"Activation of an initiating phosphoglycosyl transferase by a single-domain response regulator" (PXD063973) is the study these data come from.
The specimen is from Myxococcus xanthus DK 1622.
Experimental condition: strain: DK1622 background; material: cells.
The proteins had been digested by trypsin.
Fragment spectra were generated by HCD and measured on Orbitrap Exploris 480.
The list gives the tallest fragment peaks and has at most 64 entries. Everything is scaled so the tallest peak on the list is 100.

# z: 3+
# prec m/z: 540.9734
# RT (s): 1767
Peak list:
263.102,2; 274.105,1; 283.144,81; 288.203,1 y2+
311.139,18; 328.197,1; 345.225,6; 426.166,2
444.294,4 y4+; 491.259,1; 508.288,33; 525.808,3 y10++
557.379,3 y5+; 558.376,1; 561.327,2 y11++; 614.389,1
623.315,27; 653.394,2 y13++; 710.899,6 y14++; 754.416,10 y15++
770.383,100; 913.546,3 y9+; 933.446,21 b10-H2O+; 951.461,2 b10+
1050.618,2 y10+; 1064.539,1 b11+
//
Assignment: LSDALAHGDAILGVIR
P(correct): 95%
Elemental formula: C71H121N21O22 | Calculated mass: 1619.8995 Da | Explained intensity: 18% | Taxon: Myxococcus xanthus | Neutral mass: 1619.898 Da
Looks chimeric with: FYFDYGLR, 2+, precursor 540.76. Ions: b2+ 311.139, y3+ 345.225, y4+ 508.288, y5+ 623.315, y6+ 770.383